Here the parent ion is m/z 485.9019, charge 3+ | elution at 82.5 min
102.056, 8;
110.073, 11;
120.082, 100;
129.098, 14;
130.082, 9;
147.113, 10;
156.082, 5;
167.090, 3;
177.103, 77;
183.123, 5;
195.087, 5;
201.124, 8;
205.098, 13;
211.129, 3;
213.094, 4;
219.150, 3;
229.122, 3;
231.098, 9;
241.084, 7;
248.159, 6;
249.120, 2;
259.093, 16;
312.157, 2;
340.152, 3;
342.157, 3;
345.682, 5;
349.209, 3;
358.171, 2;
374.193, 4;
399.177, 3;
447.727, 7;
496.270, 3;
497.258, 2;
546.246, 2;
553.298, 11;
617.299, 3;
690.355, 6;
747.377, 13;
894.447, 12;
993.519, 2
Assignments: [(147.11, "y1"), (248.16, "y2"), (349.21, "y3"), (496.27, "y4"), (553.30, "y5"), (690.36, "y6"), (345.68, "y6++"), (747.38, "y7"), (374.19, "y7++"), (894.45, "y8"), (447.73, "y8++"), (993.52, "y9"), (497.26, "y9++"), (205.10, "b2"), (617.30, "y11-H2O++"), (177.10, "a2"), (195.09, "GH internal"), (231.10, "EE-CO internal"), (259.09, "EE internal"), (342.16, "FGH internal"), (399.18, "FGHG internal"), (102.06, "imm(E)"), (110.07, "imm(H)"), (120.08, "imm(F)")]
Peptide call: GFEEVFGHGFTTK [firm, 99%]
Theoretical neutral mass: 1454.6830 Da | Precursor error: +0.6 ppm | Explained intensity: 81% | Neutral mass: 1454.684 Da

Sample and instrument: Species of origin: Solanum tuberosum. Recorded for this sample: material: tuber tissue. The proteins had been digested by trypsin. Source instrument: Q Exactive.